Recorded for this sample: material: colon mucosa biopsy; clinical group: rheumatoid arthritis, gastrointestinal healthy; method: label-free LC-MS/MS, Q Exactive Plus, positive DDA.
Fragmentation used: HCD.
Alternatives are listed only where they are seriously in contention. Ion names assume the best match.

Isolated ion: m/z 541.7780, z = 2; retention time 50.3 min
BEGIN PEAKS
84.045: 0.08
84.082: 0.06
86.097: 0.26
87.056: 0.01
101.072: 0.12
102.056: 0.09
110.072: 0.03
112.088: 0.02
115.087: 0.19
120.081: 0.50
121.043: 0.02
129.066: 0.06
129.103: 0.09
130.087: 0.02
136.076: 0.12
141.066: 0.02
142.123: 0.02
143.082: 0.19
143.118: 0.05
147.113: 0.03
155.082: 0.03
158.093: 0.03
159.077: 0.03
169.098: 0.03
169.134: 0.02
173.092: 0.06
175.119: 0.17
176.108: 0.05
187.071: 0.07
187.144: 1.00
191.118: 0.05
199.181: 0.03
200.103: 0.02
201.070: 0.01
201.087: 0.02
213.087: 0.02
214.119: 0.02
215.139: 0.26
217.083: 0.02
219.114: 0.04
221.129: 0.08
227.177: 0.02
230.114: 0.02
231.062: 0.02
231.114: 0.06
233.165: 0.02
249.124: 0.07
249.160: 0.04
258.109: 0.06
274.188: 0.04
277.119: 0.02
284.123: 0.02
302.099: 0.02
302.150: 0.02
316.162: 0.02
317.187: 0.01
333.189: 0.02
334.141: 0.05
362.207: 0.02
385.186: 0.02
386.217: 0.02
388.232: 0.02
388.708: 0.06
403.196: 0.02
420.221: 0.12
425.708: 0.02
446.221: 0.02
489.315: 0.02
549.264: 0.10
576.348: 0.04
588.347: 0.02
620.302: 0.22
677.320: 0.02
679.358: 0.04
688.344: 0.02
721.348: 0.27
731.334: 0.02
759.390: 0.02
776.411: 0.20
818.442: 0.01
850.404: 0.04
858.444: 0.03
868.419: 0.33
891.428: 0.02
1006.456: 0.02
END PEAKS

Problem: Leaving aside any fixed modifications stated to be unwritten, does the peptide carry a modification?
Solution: No, there is none to report.

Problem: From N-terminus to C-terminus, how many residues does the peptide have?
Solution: Residue count: 10.

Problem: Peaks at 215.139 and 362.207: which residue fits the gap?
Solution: The distance between the peaks is 147.068, which fits the residue mass of phenylalanine (F), 147.068.

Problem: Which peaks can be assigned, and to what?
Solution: y1 +R at 175.119, y3 +GT at 333.189, y4 +S at 420.221, y5 +E at 549.264, y6 +A at 620.302, y7 +T at 721.348, y8 +F at 868.419, b2 +TL at 215.139, b3 +F at 362.207, y1-NH3 at 158.093, y3-NH3 at 316.162, y4-NH3 at 403.196, y8-H2O at 850.404, y8-H2O(2+) at 425.708, a2 at 187.144, internal GT-H2O at 141.066, internal TA-H2O at 155.082, internal GT at 159.077, internal TA at 173.092, internal AE at 201.087, internal ES at 217.083, internal FT-CO at 221.129, internal FT-H2O at 231.114, internal FT at 249.124, Imm-E-H2O at 84.045, Imm-L/I at 86.097, Imm-E at 102.056, Imm-R-NH3 at 112.088, Imm-F at 120.081

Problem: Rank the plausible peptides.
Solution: TLFTAESGTR (very high, 99%)

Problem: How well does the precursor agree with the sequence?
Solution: We calculate m/z 541.7775, so the error is +1.0 ppm.

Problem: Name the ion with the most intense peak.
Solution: The peak at m/z 187.144 is a2: the first 2 residues (TL), charge 1+, minus CO.

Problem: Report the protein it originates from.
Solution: Collagen alpha-1(XIV) chain (COL14A1, Q05707), residues 1122 to 1131.